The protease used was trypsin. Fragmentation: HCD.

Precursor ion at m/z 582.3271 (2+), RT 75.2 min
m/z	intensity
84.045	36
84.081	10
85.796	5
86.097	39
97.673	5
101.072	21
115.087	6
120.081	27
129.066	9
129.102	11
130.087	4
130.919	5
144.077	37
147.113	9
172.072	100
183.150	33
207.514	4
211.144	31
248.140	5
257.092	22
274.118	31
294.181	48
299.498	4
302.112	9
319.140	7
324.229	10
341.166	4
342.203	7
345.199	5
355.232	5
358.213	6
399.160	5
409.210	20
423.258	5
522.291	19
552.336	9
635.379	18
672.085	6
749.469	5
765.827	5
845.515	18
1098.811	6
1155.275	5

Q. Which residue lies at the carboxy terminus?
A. K, lysine.

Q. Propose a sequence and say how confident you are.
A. {"[Carbamyl]-QFPILLDFK": "almost certain, 99%"}

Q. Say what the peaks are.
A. Q-NH3 immonium at 84.045; K-NH3 immonium at 84.081; L/I immonium at 86.097; Q immonium at 101.072; F immonium at 120.081; y1-H2O at 129.102; y1-NH3 at 130.087; a1 at 144.077; y1 at 147.113; b1 at 172.072; int. PI-CO at 183.150; int. PI at 211.144; y2 at 294.181; b2-NH3 at 302.112; b2 at 319.140; int. PIL at 324.229; int. LLD at 342.203; int. FPI at 358.213; b3-NH3 at 399.160; y3 at 409.210; y7^2 at 423.258; y4 at 522.291; int. PILLD at 552.336; y5 at 635.379; y7 at 845.515

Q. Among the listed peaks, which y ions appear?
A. y1, y2, y3, y4, y5 and y7.

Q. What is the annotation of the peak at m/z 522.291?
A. The peak at m/z 522.291 comes from y4, that is, the last 4 residues (LDFK), charge 1+.

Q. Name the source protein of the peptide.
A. Heparin cofactor 2 (SERPIND1, P05546), residues 229 to 237.